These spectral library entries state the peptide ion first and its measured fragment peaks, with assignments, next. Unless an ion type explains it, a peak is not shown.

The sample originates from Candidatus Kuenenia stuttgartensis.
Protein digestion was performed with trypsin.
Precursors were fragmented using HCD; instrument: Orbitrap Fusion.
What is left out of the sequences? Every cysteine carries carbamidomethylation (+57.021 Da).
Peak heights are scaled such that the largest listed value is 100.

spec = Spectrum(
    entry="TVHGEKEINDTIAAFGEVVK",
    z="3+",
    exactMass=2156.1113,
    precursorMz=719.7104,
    peaks=[(820.46, 100, "y8"), (749.42, 50, "y7"), (678.39, 32, "y6"), (173.13, 30, "y3^2+"), (933.55, 28, "y9"), (603.79, 26, "b11-H2O^2+"), (338.18, 22, "b3"), (531.32, 18, "y5"), (129.10, 15, "y1-H2O"), (612.80, 14, "b11^2+"), (1034.59, 13, "y10"), (979.01, 13, "y18^2+"), (120.08, 13, "Imm-F"), (187.14, 12, "internal-TI-CO"), (1224.59, 12, "b11"), (345.25, 10, "y3"), (894.47, 10, "b8"), (215.14, 10, "internal-TI")]
)
Confidence: near certain, 99%

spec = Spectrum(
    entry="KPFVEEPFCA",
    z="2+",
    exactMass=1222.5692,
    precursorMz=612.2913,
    peaks=[(974.50, 100, "b8"), (730.38, 89, "b6"), (250.09, 82, "y2"), (133.04, 61, "Imm-C(cam)"), (120.08, 25, "Imm-F"), (232.08, 19, "y2-H2O"), (946.51, 19, "a8"), (414.22, 16, "b7^2+"), (827.43, 14, "b7"), (245.13, 14, "internal-PF"), (601.34, 13, "b5"), (472.29, 13, "b4"), (494.21, 12, "y4"), (217.13, 12, "internal-PF-CO"), (602.28, 12, "internal-PFVEE"), (373.23, 10, "b3"), (956.49, 10, "b8-H2O"), (226.16, 10, "b2"), (344.20, 8, "internal-PFV"), (405.16, 8, "internal-PFC"), (712.37, 8, "b6-H2O"), (473.24, 7, "internal-PFVE")]
)
Confidence: near certain, 99%

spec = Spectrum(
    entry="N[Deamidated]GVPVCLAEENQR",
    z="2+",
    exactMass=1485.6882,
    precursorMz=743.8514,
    peaks=[(1019.46, 100, "y8"), (1215.58, 88, "y10"), (608.30, 74, "y10^2+"), (746.35, 57, "y6"), (859.43, 39, "y7"), (169.13, 38, "internal-VP-CO"), (357.16, 29, "internal-PVC"), (675.31, 27, "y5"), (197.13, 25, "internal-VP"), (1118.53, 21, "y9"), (546.27, 14, "y4"), (470.25, 10, "internal-PVCL"), (272.13, 9, "b3"), (417.22, 9, "y3"), (510.24, 7, "y8^2+"), (244.13, 7, "a3"), (1002.44, 6, "y8-NH3"), (173.06, 6, "b2"), (541.28, 6, "internal-PVCLA"), (274.12, 5, "internal-CL"), (175.12, 5, "y1"), (246.13, 5, "internal-CL-CO"), (369.18, 4, "b4")]
)
Confidence: near certain, 98%

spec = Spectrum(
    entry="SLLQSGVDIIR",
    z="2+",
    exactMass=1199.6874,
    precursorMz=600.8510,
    peaks=[(759.44, 100, "y7"), (887.50, 53, "y8"), (173.13, 44, "a2"), (201.12, 43, "b2"), (1000.58, 32, "y9"), (672.41, 32, "y6"), (870.47, 23, "y8-NH3"), (242.15, 19, "internal-LQ"), (516.32, 13, "y4"), (435.25, 12, "y8-H2O^2+"), (401.29, 12, "y3"), (869.49, 10, "y8-H2O"), (314.21, 10, "b3"), (175.12, 9, "y1"), (288.20, 6, "y2"), (615.39, 5, "y5"), (741.43, 4, "y7-H2O")]
)
Confidence: near certain, 99%